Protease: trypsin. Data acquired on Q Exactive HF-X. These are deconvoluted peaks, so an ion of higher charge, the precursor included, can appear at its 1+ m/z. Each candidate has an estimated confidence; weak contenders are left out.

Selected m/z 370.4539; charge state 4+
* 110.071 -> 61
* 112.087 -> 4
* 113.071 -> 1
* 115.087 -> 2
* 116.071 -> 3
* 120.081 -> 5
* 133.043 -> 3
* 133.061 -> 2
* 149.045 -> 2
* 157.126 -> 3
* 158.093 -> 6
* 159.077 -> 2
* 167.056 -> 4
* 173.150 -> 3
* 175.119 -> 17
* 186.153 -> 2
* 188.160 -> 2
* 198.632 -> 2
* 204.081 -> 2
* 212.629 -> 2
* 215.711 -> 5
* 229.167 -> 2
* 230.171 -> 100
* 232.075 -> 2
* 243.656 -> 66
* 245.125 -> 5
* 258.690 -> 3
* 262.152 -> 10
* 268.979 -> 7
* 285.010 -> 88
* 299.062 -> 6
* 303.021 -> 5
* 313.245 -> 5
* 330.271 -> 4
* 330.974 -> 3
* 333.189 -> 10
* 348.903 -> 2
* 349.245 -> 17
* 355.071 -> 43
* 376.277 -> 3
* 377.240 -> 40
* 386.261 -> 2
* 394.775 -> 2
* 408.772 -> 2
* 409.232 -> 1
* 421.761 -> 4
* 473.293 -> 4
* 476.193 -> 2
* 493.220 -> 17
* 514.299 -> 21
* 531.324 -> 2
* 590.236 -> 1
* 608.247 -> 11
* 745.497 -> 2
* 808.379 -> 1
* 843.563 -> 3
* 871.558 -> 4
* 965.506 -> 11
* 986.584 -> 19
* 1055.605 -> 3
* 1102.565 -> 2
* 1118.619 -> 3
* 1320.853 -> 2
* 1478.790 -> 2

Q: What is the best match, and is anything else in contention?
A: [+229.1629]-FHK[+229.1629]DC[+57.0215]ASR (very high, 99%)

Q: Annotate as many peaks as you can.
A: intact tag at 230.171; imm(H) at 110.071; b1 at 377.240; b2 at 514.299; b4 at 986.584; y4 at 493.220; y1 at 175.119; a1 at 349.245; y6 at 965.506; y5 at 608.247; y3 at 333.189; y2 at 262.152; y1-NH3 at 158.093; imm(F) at 120.081; y2-NH3 at 245.125; b3 at 871.558; imm(R-NH3) at 112.087; a3 at 843.563; imm(C(cam)) at 133.043; y4-NH3 at 476.193; prec at 1478.790; y7 at 1102.565; y5-H2O at 590.236

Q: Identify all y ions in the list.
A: y1, y2, y3, y4, y5, y6 and y7.